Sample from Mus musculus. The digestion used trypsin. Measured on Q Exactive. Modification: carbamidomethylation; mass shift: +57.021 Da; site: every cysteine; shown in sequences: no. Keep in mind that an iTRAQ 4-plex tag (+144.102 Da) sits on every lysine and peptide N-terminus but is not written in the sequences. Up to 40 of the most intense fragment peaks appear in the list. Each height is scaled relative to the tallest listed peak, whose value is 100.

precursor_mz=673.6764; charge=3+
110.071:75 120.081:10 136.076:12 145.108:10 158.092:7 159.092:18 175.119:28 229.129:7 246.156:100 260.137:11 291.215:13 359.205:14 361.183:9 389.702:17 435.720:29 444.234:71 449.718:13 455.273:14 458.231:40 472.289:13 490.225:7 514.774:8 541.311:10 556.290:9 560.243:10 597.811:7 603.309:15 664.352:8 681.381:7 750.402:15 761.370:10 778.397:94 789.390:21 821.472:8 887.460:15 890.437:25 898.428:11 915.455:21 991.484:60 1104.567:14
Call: RDTFNHLTTWLEDAR
Match confidence: 99%
PTMs: only the fixed ones | Elemental formula: C86[13C]3H135N26[15N]O27 | Precursor mass error: -0.9 ppm | Matched intensity: 75% | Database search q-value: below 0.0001 | Source protein: Ras-related protein Rab-2A (Rab2a, P53994) | Taxon: Mus musculus | Residues whose order the peaks leave open: R1-F4
Annotation:
* 246.156 = y2+
* 778.397 = b5+
* 110.071 = imm(H)
* 991.484 = y8+
* 458.231 = b6++
* 175.119 = y1+
* 890.437 = y7+
* 789.390 = y6+
* 915.455 = b6+
* 159.092 = imm(W)
* 389.702 = b5++
* 887.460 = a6+
* 750.402 = a5+
* 603.309 = y5+
* 1104.567 = y9+
* 449.718 = b6-NH3++
* 898.428 = b6-NH3+
* 145.108 = tag ion
* 120.081 = imm(F)
* 761.370 = b5-NH3+
* 556.290 = b8-H2O++
* 361.183 = y3+
* 514.774 = b7++
* 664.352 = b4+
* 158.092 = y1-NH3+
* 490.225 = y4+
* 229.129 = y2-NH3+